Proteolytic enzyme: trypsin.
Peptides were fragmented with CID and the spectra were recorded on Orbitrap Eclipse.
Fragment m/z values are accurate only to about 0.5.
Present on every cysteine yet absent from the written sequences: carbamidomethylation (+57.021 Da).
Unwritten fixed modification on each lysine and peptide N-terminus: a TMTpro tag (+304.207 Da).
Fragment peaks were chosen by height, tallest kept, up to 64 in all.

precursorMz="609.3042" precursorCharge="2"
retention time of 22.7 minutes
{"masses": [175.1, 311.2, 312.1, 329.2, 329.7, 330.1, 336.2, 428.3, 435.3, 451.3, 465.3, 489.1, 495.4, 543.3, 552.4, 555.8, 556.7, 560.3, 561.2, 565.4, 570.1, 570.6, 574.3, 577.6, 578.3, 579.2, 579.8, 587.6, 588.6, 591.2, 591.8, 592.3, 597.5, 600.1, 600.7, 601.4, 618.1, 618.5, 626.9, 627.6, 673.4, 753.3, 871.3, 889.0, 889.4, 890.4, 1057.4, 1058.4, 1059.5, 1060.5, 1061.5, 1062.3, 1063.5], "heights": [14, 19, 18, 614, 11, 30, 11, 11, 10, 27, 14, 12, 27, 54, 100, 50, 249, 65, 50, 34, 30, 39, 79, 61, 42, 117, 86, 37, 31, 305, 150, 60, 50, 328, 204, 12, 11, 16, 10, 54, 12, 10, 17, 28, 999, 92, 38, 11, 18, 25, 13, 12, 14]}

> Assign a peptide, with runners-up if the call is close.
CAHTDPGR
Match probability: 0.95
Also possible: none

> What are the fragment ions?
889.4: b(5); 329.2: y(3); 600.1: precursor-H2O++; 890.4: b(5) M+1

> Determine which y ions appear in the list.
y3.

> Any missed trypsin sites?
None present.